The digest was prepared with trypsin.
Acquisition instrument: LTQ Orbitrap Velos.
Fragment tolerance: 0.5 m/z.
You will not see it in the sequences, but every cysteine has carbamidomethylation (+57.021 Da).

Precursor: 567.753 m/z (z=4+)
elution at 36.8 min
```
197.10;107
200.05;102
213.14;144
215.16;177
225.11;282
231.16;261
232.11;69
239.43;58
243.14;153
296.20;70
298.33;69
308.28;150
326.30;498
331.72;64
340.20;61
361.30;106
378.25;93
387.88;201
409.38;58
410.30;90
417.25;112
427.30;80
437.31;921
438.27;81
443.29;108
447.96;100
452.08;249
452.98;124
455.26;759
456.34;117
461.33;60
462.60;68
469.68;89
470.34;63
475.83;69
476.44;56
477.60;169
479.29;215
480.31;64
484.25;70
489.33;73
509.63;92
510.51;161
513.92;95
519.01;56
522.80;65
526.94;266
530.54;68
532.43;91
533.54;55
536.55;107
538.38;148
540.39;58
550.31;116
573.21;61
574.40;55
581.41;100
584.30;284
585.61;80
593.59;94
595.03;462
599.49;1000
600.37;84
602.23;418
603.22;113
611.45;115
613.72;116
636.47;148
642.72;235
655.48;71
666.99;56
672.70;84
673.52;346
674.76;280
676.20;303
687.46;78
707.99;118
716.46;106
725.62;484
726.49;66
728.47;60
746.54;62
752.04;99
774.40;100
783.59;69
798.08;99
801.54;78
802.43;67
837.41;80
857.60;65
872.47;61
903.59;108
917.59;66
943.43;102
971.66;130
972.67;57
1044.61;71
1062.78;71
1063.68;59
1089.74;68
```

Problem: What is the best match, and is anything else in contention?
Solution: ELTEFAKTCVADESHAGCDK
Probability correct: 99%
Other candidates: none

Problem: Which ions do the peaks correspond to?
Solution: a2 (215.16), b2-H2O (225.11), b2 (243.14), b3-H2O (326.30), y7 2+ (387.88), b7 2+ (410.30), b4-H2O (455.26), b4-H2O iso1 (456.34), y4 (479.29), y4 iso1 (480.31), y5 (550.31), b10-H2O 2+ (581.41), y11 2+ (595.03), y16 3+ (599.49), b5-H2O (602.23), b5-H2O iso1 (603.22), y18 3+ (676.20), y6 (687.46), y13 2+ (725.62), y7 (774.40), y8 or b8-NH3 (903.59)